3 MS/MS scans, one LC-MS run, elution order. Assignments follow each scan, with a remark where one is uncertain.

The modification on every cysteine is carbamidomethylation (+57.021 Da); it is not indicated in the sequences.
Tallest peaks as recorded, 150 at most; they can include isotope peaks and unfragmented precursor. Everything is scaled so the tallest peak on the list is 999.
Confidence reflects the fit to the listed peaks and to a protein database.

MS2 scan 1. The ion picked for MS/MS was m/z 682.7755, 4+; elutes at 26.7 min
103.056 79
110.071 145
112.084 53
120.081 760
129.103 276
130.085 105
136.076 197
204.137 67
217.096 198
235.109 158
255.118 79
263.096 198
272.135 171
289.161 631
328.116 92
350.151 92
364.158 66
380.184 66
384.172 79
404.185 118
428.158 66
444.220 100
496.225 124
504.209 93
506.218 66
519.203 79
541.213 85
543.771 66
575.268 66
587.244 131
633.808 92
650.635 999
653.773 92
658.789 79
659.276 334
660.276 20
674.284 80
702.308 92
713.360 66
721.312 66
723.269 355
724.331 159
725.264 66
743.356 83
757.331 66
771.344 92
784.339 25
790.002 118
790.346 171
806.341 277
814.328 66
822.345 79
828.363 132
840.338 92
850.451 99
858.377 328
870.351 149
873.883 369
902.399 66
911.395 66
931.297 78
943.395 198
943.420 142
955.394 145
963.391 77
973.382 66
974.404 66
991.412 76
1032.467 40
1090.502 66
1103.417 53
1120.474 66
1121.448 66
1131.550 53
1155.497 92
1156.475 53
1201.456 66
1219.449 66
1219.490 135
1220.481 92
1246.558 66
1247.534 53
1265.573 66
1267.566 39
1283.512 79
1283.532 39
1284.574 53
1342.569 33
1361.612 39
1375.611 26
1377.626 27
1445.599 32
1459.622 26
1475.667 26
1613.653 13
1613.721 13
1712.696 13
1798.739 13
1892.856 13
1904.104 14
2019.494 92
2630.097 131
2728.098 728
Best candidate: FDS(+79.97)SFRAPDDYKPDHFGM(+15.99)DDNR (prob. 45%); alternatively FDSS(+79.97)FRAPDDYKPDHFGM(+15.99)DDNR (prob. 45%)
The site of the modification is ambiguous.
Labelled peaks, taking the likeliest candidate: 110.07 imm H | 120.08 imm F | 136.08 imm Y | 235.11 a2 | 272.14 y2-NH3 | 289.16 y2 | 328.12 internal PDD | 404.19 y3 | 504.21 y8 2+ | 659.28 y6-CH4SO | 660.28 y6-CH4SO M+1 | 674.28 y11 2+ | 723.27 y6 | 806.34 y7-CH4SO | 870.35 y7 | 943.40 y8-CH4SO | 1103.42 b9 | 1120.47 b10-H3PO4 | 1201.46 y10-H2O | 1219.49 y10 | 1283.53 b11-H3PO4

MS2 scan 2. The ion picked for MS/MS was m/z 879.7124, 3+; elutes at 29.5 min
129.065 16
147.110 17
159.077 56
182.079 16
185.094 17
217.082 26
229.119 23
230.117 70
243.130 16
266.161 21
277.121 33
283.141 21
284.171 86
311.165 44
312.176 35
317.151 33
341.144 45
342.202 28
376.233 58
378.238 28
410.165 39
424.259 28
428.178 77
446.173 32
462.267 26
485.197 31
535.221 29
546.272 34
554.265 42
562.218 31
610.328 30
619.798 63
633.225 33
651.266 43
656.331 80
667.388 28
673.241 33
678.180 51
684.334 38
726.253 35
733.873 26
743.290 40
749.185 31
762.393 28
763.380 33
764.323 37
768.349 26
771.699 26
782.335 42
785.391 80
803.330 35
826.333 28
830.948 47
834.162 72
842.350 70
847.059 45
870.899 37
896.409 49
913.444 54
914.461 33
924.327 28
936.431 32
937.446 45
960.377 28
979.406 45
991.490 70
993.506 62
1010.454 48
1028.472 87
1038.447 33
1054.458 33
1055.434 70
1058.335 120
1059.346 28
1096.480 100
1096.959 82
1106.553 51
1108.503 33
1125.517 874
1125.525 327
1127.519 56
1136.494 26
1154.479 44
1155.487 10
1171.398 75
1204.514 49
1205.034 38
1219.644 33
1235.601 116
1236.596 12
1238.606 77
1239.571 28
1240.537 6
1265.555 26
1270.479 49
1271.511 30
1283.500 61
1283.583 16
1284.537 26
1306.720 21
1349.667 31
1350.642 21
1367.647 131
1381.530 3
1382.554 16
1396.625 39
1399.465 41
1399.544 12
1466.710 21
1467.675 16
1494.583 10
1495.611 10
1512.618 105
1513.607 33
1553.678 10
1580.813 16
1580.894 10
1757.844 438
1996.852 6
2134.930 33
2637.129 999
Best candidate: SAASEGSS(+79.97)DGELVEIPDQESDAVHK (prob. 55%); alternatively SAASEGS(+79.97)SDGELVEIPDQESDAVHK (prob. 45%)
The site of the modification is ambiguous.
Labelled peaks, taking the likeliest candidate: 159.08 b2 | 230.12 b3 | 266.16 y2-H2O | 284.17 y2 | 317.15 b4 | 341.14 internal PDQ | 342.20 internal ELV | 428.18 b5-H2O | 485.20 b6-H2O | 554.27 y10-H2O 2+ | 619.80 y11 2+ | 656.33 y6 | 684.33 y12 2+ | 733.87 y13 2+ | 768.35 y7-NH3 | 785.39 y7 | 847.06 precursor-H3PO4 3+ | 896.41 y8-NH3 | 913.44 y8 | 1010.45 y9-H2O | 1028.47 y9 | 1058.34 b11 | 1059.35 b11 M+1 | 1096.48 y20 2+ | 1108.50 y10-NH3 | 1125.52 y10 | 1171.40 b12 | 1204.51 y22 2+ | 1238.61 y11 | 1270.48 b13 | 1350.64 y12-NH3 | 1367.65 y12 | 1381.53 b14-H2O | 1399.54 b14 | 1466.71 y13 | 1494.58 b15-H2O | 1512.62 b15 | 2134.93 y19 | 2637.13 precursor

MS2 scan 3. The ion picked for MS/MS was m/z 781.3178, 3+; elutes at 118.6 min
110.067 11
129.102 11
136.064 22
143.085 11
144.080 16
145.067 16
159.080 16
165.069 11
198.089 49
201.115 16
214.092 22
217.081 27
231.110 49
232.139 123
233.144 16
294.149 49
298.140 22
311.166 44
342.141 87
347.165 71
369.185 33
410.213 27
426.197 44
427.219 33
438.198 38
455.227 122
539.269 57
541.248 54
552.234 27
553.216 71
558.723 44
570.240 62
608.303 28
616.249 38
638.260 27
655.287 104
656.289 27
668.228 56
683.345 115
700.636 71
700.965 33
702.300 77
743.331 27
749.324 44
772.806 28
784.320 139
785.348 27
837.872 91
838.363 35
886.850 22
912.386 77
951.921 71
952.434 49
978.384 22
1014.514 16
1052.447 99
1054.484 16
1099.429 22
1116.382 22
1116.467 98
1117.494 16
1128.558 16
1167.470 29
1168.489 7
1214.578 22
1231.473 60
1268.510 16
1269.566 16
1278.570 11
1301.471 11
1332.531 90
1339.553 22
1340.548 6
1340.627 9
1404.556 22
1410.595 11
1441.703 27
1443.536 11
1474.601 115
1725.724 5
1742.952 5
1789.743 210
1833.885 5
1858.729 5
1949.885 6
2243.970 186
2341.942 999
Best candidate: SGS(+79.97)QLDLSAATDGM(+15.99)QENGHDGR (prob. 55%); alternatively S(+79.97)GSQLDLSAATDGM(+15.99)QENGHDGR (prob. 45%)
The site of the modification is ambiguous.
Labelled peaks, taking the likeliest candidate: 217.08 internal TD | 232.14 y2 | 233.14 y2 M+1 | 342.14 b4-H3PO4 | 347.17 y3 | 455.23 b5-H3PO4 | 541.25 y5 | 558.72 y10 2+ | 570.24 b6-H3PO4 | 616.25 y11 2+ | 638.26 y6-NH3 | 655.29 y6 | 656.29 y6 M+1 | 668.23 b6 | 683.35 b7-H3PO4 | 772.81 y15-NH3 2+ | 784.32 y7 | 837.87 y16 2+ | 886.85 y17-NH3 2+ | 912.39 y8 | 951.92 y18 2+ | 1052.45 y10-CH4SO | 1099.43 y20 2+ | 1116.47 y10 | 1167.47 y11-CH4SO | 1231.47 y11 | 1332.53 y12 | 1339.55 y13-CH4SO | 1340.55 y13-CH4SO M+1 | 1410.60 y14-CH4SO | 1474.60 y14 | 1789.74 y17 | 1858.73 b18 | 2341.94 precursor

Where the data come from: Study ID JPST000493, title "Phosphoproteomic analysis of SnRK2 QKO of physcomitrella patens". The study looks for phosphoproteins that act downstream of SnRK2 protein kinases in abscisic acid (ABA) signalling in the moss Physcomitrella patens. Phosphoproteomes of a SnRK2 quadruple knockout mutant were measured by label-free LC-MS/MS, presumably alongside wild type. Phosphopeptide analysis by LC-MS/MS on a TripleTOF 5600; identification with Mascot and label-free quantification with Skyline. Recorded for this sample: organism: Physcomitrella patens. Proteolysis: trypsin. Instrument for these spectra: TripleTOF 5600.